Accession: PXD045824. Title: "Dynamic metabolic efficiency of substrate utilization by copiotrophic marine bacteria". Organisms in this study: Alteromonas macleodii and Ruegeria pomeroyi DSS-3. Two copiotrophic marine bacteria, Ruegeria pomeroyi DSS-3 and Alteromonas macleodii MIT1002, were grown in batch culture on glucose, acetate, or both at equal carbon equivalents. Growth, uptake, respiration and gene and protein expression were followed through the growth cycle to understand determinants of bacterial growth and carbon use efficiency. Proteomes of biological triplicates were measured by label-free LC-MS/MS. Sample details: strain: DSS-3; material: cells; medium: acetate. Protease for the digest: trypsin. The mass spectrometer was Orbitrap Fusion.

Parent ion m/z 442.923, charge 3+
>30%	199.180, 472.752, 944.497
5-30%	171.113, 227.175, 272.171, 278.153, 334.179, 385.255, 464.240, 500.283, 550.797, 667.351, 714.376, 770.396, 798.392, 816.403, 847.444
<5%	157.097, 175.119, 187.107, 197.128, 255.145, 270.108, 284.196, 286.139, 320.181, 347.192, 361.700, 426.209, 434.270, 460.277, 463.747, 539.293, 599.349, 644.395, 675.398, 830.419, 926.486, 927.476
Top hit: LIGVPGDRIQMK
Estimated confidence: high
Next best: none found
Elemental formula: C58H103N17O16S
Intensity explained: 74%
Bond coverage: 6 of 11
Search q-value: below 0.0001
Ions assigned: 472.75 -> y8 2+, 199.18 -> a2, 944.50 -> y8, 847.44 -> y7, 667.35 -> int PGDRIQ, 464.24 -> y8-NH3 2+, 227.18 -> b2, 171.11 -> int IG, 278.15 -> y2, 550.80 -> y10 2+, 157.10 -> int GV, 284.20 -> b3, 426.21 -> int PGDR, 675.40 -> y5, 927.48 -> y8-NH3, 463.75 -> y8-H2O 2+, 270.11 -> int PGD, 926.49 -> y8-H2O, 830.42 -> y7-NH3, 539.29 -> int PGDRI, 197.13 -> int VP